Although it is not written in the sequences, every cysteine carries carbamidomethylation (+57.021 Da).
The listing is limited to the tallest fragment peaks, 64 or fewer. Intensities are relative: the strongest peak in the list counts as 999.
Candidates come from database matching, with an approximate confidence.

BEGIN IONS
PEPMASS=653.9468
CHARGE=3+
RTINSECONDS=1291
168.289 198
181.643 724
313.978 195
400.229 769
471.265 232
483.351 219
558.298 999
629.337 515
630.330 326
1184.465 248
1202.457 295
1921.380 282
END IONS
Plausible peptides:
  GFITHGDDEDDEASAPGAR: 90%
Modified residues: none | Elemental formula: C80H118N24O34 | Backbone bonds with an ion: 5 of 18 | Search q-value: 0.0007 | Source protein: Transcription elongation factor SPT5 (SPT5, P27692) | Residues: 206-224 | Protein's organism: Saccharomyces cerevisiae | Peptide ends: one end was not made by the enzyme | Order taken from the database: G1-D11, P16-R19
Fragment matches: 400.229 y4, 471.265 y5, 558.298 y6, 629.337 y7, 1202.457 b11

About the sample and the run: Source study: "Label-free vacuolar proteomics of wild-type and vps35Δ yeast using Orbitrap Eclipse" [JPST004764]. Derived from Saccharomyces cerevisiae. The sample: strain: BY4741; material: isolated vacuoles; genotype: vps35 deletion; time: stationary phase. The peptides result from digestion with trypsin. Fragment spectra were generated by HCD and measured on Orbitrap Eclipse.